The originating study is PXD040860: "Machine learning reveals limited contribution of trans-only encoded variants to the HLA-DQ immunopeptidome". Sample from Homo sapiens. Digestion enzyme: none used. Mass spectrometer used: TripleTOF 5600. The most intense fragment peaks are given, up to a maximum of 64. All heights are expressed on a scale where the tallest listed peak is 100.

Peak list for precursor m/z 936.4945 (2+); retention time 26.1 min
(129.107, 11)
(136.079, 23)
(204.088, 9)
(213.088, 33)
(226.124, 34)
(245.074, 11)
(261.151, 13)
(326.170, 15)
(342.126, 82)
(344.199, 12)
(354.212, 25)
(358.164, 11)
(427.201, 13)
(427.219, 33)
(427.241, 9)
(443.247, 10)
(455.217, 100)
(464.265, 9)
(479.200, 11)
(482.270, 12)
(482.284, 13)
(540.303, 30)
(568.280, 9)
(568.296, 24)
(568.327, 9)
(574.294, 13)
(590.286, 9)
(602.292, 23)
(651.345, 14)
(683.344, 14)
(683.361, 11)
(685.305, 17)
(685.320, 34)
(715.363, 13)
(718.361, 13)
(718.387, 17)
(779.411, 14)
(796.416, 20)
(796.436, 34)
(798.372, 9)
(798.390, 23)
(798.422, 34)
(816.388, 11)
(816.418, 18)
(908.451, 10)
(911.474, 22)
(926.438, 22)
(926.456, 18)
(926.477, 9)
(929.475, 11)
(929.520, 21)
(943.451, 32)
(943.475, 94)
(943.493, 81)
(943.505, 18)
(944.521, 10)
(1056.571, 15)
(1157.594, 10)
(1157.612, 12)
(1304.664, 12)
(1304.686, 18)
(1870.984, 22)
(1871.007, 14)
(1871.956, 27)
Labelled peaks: 590.286 y5 | 718.361 y6 | 943.493 y8 | 1056.571 y9 | 1157.612 y10 | 1304.686 y11 | 326.170 b3 | 455.217 b4 | 568.296 b5 | 715.363 b6 | 816.418 b7 | 358.164 y3-NH3 | 926.456 y8-NH3 | 798.390 b7-H2O | 911.474 b8-H2O | 427.219 a4 | 540.303 a5 | 354.212 internal-PQK | 482.270 internal-PQKQ | 683.344 internal-PQKQSN
What it could be:
* IPDEIFTIPQKQSNLE: 99%
Mods: none | Calculated mass: 1870.9676 Da | Protein: Macrophage-expressed gene 1 protein (MPEG1, Q2M385) | Protein positions: 80-95 | Protein's organism: Homo sapiens | Measured neutral mass: 1870.974 Da